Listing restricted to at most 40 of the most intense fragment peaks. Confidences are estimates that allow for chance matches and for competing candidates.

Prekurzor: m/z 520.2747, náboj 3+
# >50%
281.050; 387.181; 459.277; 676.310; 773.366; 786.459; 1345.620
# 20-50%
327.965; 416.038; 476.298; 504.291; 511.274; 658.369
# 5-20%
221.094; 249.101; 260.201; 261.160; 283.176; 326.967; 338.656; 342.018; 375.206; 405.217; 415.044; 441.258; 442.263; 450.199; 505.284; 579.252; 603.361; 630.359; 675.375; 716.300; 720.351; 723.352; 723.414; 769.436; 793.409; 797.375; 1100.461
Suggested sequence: RFSLPGKPPESMGR - 90%
Formula: C68H111N21O19S
Calculated monoisotopic mass: 1557.8086 Da
Bonds covered: 5 of 13
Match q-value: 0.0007
Residues whose order the peaks leave open: R1-L4, P5-G6, E10-R14
Fragment matches: PGK internal at 283.176, y6 2+ at 338.656, y7 2+ at 387.181, b8 2+ at 442.263, a4 at 476.298, b4 at 504.291, y5 at 579.252, b6 at 658.369, y6 at 676.310, b7-NH3 at 769.436, y7 at 773.366, b7 at 786.459

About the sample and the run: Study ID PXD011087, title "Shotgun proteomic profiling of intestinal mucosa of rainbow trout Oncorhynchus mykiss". Sample origin: Oncorhynchus mykiss. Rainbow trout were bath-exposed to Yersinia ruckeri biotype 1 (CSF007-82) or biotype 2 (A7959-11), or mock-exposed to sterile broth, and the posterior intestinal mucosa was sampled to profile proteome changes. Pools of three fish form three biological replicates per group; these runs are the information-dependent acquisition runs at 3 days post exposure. Sample conditions: material: posterior intestinal mucosa; treatment: Yersinia ruckeri biotype 2 (A7959-11) bath exposure; time: 3 days post exposure; extract: FASP tryptic digest. The peptides result from digestion with trypsin. MS used: TripleTOF 5600.